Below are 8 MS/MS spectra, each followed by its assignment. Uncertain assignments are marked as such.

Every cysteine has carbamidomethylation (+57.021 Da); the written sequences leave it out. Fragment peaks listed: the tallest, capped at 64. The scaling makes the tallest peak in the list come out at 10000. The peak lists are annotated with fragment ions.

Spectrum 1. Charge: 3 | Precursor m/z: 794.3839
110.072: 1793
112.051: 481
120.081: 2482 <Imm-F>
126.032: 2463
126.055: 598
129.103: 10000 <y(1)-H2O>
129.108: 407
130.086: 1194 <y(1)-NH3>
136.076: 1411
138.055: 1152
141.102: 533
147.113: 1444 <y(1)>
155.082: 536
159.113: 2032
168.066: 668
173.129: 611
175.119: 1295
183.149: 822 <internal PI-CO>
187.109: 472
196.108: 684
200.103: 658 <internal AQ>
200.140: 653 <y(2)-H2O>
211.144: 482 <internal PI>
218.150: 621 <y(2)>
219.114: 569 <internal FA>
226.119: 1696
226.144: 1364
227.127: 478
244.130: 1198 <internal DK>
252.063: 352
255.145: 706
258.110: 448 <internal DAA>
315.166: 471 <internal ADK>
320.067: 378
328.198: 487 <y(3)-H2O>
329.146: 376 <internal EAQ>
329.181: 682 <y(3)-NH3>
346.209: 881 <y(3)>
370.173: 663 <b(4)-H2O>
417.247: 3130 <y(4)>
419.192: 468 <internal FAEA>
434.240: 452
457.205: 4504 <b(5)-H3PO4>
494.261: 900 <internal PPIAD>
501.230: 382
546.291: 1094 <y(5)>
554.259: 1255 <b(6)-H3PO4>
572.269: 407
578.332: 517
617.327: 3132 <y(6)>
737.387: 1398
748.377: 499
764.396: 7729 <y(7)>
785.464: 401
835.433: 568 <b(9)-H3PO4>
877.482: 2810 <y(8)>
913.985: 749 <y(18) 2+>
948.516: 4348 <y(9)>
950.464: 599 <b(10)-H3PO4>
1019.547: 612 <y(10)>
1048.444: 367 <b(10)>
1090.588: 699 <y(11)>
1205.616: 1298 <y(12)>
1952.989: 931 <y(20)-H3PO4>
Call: SDKGS[Phospho]PPIADKDAAALFAEAQAK [65%] or S[Phospho]DKGSPPIADKDAAALFAEAQAK [30%]

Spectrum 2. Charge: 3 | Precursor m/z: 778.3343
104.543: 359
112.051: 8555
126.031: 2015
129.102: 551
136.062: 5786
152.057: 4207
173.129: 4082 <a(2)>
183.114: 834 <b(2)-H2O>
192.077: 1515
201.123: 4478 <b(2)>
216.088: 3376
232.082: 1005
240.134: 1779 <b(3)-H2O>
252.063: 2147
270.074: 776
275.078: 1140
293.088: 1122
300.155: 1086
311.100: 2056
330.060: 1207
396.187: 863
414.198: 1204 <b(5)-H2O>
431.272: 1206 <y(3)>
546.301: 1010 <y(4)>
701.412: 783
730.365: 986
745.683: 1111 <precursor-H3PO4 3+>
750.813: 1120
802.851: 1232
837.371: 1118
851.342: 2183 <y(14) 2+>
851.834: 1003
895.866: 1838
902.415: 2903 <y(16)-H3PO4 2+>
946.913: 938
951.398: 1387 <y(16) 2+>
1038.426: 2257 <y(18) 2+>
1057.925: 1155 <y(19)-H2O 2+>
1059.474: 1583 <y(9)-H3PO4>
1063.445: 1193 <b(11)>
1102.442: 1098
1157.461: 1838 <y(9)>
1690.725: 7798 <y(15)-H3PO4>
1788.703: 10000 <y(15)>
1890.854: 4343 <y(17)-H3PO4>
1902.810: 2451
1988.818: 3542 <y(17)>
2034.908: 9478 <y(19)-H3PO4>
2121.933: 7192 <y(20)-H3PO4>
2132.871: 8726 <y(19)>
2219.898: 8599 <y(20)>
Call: LSGSSLSSDDNLSQNS[Phospho]DDKQR [75%] or LSGSSLSSDDNLS[Phospho]QNSDDKQR [25%]

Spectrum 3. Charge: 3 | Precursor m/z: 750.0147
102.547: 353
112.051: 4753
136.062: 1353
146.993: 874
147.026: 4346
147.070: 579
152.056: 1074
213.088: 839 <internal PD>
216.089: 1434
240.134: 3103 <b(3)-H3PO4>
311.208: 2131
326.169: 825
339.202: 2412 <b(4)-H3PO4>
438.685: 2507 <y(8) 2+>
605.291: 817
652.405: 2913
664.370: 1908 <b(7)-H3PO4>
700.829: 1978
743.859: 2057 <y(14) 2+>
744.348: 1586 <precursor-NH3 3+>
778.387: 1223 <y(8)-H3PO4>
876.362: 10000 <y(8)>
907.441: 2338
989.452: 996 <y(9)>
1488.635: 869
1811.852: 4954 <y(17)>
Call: LGS[Phospho]VPDIPAESLLPSSGHS[Phospho]PK [75%] or LGS[Phospho]VPDIPAESLLPSS[Phospho]GHSPK [10%] or LGS[Phospho]VPDIPAESLLPS[Phospho]SGHSPK [5%]

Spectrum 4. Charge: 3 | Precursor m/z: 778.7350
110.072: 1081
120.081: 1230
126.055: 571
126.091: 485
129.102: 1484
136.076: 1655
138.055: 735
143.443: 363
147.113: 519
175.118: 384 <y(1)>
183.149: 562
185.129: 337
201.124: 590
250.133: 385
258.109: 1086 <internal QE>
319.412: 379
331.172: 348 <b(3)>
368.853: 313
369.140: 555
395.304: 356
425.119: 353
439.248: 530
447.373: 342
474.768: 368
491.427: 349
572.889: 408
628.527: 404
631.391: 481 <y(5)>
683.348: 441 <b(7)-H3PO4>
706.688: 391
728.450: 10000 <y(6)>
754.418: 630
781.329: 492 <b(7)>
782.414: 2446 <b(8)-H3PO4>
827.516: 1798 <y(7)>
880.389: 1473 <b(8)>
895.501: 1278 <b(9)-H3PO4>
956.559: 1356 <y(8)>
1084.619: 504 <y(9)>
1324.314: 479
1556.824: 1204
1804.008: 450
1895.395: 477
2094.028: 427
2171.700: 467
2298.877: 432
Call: SSRPS[Phospho]SVVIQEQEVPLVIMR [60%] or SSRPSS[Phospho]VVIQEQEVPLVIMR [35%]

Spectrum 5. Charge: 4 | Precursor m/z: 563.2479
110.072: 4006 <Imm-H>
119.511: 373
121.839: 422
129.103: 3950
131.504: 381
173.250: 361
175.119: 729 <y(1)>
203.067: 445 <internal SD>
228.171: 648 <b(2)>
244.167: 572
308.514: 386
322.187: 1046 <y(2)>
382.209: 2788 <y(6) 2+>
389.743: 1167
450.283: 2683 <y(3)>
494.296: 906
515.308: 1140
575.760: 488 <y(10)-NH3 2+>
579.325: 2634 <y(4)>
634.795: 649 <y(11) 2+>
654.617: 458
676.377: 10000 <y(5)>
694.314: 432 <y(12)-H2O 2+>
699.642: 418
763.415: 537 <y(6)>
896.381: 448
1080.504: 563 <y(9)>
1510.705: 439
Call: KVS[Phospho]EASYHTSDSDSPEKFR [30%] or KVSEAS[Phospho]YHTSDSDSPEKFR [25%] or KVSEASYHTS[Phospho]DSDSPEKFR [20%] or KVSEASYHT[Phospho]SDSDSPEKFR [10%] or something else [15%]

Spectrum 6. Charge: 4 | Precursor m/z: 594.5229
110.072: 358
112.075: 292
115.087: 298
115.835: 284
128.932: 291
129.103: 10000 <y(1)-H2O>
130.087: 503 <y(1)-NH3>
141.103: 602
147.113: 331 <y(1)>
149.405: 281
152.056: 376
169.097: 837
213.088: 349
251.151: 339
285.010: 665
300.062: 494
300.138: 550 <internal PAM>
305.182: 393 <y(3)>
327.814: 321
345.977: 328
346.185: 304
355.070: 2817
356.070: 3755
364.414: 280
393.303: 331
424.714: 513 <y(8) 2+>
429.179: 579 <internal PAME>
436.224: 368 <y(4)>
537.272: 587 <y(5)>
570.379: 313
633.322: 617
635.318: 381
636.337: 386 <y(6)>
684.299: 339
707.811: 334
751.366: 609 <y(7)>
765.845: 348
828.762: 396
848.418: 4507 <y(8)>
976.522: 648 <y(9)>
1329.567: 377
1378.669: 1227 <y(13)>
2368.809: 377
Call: KTS[Phospho]MDEKPAMEAKPDVTMGTK [65%] or KT[Phospho]SMDEKPAMEAKPDVTMGTK [25%]

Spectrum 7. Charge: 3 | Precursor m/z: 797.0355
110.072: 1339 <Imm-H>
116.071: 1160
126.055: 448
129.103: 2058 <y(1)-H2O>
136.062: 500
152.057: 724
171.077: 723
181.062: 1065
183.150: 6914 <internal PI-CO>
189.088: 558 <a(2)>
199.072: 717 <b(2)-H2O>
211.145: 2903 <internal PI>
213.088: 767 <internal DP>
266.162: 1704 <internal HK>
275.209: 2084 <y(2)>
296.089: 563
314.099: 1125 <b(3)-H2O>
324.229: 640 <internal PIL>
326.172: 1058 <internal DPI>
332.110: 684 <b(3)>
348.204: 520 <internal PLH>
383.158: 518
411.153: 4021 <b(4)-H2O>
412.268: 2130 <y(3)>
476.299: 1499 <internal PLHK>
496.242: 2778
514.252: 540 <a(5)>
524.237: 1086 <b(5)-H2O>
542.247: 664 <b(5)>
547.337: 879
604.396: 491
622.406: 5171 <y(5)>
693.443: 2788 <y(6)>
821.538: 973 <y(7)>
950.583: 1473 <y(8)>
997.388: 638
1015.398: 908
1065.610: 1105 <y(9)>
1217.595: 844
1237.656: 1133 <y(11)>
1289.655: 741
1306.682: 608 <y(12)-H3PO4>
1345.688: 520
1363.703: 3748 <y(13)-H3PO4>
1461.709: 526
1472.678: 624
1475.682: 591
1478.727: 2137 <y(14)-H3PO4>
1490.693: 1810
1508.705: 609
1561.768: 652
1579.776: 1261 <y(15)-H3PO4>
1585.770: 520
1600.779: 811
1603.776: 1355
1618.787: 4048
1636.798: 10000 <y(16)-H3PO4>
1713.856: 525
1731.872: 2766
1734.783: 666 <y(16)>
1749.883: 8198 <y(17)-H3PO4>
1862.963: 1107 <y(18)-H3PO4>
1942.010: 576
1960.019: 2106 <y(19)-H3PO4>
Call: ESDPILGTDGS[Phospho]GDDEKAPLHKK [98%]

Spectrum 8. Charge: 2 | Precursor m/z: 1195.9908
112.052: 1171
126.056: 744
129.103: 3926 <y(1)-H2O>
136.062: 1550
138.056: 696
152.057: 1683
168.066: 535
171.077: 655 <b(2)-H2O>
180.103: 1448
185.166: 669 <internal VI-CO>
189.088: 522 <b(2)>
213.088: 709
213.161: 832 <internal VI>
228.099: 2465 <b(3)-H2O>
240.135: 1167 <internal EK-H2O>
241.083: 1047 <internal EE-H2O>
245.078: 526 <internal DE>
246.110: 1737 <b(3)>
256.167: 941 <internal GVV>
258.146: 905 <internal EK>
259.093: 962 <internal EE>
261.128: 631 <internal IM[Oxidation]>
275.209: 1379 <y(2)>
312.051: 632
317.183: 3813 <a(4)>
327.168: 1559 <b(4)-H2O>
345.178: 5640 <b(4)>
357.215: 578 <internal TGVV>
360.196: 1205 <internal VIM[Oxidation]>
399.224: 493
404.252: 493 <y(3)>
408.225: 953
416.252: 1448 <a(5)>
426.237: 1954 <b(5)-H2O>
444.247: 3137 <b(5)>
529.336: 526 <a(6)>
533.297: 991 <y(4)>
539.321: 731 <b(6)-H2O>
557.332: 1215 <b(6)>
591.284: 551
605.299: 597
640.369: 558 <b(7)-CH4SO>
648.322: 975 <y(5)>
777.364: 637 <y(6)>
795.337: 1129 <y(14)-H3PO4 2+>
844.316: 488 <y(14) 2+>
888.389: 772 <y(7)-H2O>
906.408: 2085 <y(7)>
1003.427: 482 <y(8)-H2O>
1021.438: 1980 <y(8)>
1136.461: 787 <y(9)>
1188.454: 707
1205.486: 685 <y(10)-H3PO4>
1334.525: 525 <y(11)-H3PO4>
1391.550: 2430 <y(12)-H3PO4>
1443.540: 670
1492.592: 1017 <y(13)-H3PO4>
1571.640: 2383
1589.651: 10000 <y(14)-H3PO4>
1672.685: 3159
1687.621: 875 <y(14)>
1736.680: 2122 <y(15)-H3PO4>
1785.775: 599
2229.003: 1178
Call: STGVVIM[Oxidation]PTGES[Phospho]DDEEDEEKK [98%]

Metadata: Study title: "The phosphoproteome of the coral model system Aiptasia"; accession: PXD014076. Source species: Exaiptasia diaphana. Phosphoproteomics of the sea anemone Aiptasia comparing aposymbiotic (symbiont-free) and symbiotic anemones. The sample was digested using trypsin. Peaks come from MaxQuant's processed lists, in which most multiply charged fragments are given as 1+.